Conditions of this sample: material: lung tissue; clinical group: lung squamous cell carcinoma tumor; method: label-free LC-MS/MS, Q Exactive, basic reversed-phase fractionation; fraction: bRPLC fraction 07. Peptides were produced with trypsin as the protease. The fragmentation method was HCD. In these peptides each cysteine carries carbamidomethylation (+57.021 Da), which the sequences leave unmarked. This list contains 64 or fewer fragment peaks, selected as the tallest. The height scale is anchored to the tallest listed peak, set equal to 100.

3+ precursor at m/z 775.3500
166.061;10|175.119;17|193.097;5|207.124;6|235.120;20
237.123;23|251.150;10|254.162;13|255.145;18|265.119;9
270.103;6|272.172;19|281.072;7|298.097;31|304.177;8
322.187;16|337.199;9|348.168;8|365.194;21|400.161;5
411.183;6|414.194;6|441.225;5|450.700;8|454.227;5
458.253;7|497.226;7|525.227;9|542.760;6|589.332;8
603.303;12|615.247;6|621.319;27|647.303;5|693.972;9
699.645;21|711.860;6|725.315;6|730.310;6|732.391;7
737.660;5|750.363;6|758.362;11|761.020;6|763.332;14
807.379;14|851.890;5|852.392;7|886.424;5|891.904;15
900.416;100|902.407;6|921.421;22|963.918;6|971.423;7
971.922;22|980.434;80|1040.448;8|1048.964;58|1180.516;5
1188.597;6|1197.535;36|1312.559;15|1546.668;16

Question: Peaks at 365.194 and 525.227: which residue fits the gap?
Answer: The gap comes to 160.033. The residue that fits is cysteine (C) with carbamidomethylation, residue mass 160.031.

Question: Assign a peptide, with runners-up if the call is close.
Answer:
1. [Carbamyl]-AIHCPRPHDFENGEYWPR - 99%

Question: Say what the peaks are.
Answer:
m/z 175.119: y1+
m/z 207.124: internal PH-CO
m/z 235.120: internal PH
m/z 251.150: internal IH
m/z 254.162: y2-H2O+
m/z 255.145: y2-NH3+
m/z 270.103: internal HC-CO
m/z 272.172: y2+
m/z 298.097: internal HC
m/z 337.199: a3+
m/z 365.194: b3+
m/z 400.161: internal HDF
m/z 411.183: internal IHC
m/z 414.194: internal CPR
m/z 441.225: y3-NH3+
m/z 458.253: y3+
m/z 525.227: b4+
m/z 603.303: y4-H2O+
m/z 621.319: y4+
m/z 699.645: y16+++
m/z 725.315: y11++
m/z 750.363: y5+
m/z 807.379: y6+
m/z 851.890: y13++
m/z 852.392: y13++ iso1
m/z 891.904: y14-NH3++
m/z 900.416: y14++
m/z 921.421: y7+
m/z 971.423: y15-H2O++
m/z 971.922: y15-NH3++
m/z 980.434: y15++
m/z 1040.448: y16-NH3++
m/z 1048.964: y16++
m/z 1180.516: y9-NH3+
m/z 1197.535: y9+
m/z 1312.559: y10+
m/z 1546.668: y12+